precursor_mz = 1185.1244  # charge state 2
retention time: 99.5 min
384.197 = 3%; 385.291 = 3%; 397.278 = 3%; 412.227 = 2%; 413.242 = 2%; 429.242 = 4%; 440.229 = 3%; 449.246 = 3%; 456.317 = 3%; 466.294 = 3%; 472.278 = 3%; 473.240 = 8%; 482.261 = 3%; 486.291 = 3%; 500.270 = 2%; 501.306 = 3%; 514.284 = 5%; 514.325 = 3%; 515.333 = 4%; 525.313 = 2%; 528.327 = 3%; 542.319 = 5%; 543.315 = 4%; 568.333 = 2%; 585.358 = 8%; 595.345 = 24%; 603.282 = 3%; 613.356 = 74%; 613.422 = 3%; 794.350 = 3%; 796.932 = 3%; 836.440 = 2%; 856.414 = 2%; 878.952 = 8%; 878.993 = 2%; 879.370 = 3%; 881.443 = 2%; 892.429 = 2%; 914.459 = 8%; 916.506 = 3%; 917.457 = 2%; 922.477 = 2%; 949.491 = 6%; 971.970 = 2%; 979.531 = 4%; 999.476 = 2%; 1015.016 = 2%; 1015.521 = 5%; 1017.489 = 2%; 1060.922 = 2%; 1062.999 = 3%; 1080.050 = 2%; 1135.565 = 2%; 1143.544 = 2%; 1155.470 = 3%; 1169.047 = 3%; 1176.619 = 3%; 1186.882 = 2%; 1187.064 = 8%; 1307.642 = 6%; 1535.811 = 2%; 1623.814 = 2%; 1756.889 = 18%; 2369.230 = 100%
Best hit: LVESLAPSTVM[Oxidation]YLLSYIYYK - probable
Mods: oxidation on M11
Chemical formula: C113H173N21O32S
Monoisotopic mass: 2368.2276 Da
Cleavages seen: 6 of 19
Measured neutral mass: 2368.234 Da
Residues whose order the peaks leave open: L1-S4, P7-Y12, L14-I17, Y18-K20
Annotated peaks:
- p, 2369.230
- b6, 613.356
- b6-H2O, 595.345
- y14, 1756.889
- y3, 473.240
- y15^2, 914.459
- a6, 585.358
- y14^2, 878.952
- b12, 1307.642
- y7, 949.491
- b5, 542.319
- b4, 429.242
- b10-H2O, 979.531
- a5, 514.325
- internal-YIYY, 603.282
- p-NH3^2, 1176.619

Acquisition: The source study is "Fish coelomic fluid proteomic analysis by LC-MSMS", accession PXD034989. Digestion enzyme: trypsin. Recorded on timsTOF Pro.